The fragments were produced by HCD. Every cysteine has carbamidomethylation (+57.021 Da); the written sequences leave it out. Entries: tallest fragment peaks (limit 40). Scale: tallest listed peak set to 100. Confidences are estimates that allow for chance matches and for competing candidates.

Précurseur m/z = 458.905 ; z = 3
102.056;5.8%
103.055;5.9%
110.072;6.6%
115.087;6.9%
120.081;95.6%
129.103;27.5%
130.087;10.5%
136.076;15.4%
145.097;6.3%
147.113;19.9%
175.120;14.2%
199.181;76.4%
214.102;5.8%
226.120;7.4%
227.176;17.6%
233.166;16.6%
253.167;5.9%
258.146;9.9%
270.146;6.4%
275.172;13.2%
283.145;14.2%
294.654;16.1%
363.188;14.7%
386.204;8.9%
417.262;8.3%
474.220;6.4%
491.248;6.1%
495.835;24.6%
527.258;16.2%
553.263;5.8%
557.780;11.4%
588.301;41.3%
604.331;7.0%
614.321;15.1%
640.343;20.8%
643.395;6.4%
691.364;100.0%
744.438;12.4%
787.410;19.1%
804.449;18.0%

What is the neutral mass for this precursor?
Evaluating 3 × (m/z − 1.00728) gives 1373.693 Da.

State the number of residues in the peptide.
12 residues in total.

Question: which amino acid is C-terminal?
Lysine [K].

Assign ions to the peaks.
ion	m/z
y1+	147.11
y3+	363.19
y4+	491.25
y5+	588.30
y5++	294.65
y10++	557.78
y11++	614.32
b3+	417.26
b7+	787.41
y1-H2O+	129.10
y1-NH3+	130.09
y2-H2O+	258.15
y4-NH3+	474.22
a2+	233.17
Imm-E	102.06
Imm-F	120.08

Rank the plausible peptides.
FLRPGTDPQSEK [0.99]

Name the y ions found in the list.
y1, y3, y4, y5, y10 and y11.

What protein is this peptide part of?
Zinc finger protein 460 (ZNF460, Q14592), residues 106 to 117.

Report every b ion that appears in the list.
b3 and b7.